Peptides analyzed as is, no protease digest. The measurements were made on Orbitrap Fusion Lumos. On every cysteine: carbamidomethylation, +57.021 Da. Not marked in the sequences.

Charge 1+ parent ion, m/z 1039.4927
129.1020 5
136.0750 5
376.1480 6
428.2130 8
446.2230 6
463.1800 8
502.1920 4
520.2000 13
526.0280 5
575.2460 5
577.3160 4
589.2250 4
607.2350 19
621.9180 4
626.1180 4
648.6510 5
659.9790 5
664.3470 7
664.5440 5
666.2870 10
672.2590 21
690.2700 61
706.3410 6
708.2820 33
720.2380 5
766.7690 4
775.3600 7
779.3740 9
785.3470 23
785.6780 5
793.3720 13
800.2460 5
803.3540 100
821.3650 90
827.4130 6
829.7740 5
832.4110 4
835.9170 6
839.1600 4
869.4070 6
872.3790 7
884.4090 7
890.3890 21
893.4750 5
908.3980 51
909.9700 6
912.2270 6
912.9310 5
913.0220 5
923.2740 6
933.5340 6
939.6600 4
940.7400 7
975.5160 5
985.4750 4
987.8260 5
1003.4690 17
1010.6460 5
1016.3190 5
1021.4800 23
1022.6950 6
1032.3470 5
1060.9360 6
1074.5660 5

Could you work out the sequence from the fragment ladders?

For precursor m/z 1039.4927 and charge 1+: neutral mass 1038.485 Da.

y ions: C-terminus first, starting mass water plus a proton (19.018):
y? 577.3160: +558.2982 = residues not identified by this step
y? 664.3470: +87.0310 = S
y? 827.4130: +163.0660 = Y
Beyond the last y ion, up to the whole peptide (MH+): 212.08 = a gap (could be D + P, in either order)

b ions in order from the N-terminus, measured from a proton (1.007):
b? 376.1480: +375.1407 = residues not identified by this step
b? 463.1800: +87.0320 = S
b? 520.2000: +57.0200 = G
b? 607.2350: +87.0350 = S
b? 708.2820: +101.0470 = T
b? 821.3650: +113.0830 = L/I
b? 908.3980: +87.0330 = S
Step from the final b ion to the whole peptide (MH+ - H2O): 113.08 = L/I

Putting the steps together: [212.08 Da]YSGSTLSL. This is not a full sequence. Any L could be I.

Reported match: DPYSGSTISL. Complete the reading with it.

Gap 212.08 -> DP (212.080)
Peptide mass: 1038.487 Da (calculated).

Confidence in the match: 99%
Interpreted peaks: imm(Y) (136.0750); b3 (376.1480); b4 (463.1800); b5-H2O (502.1920); b5 (520.2000); y6 (577.3160); b6-H2O (589.2250); b6 (607.2350); y7 (664.3470); b7-H2O (690.2700); b7 (708.2820); a8 (793.3720); b8-H2O (803.3540); b8 (821.3650); y8 (827.4130); b9-H2O (890.3890); b9 (908.3980); prec-H2O (1021.4800)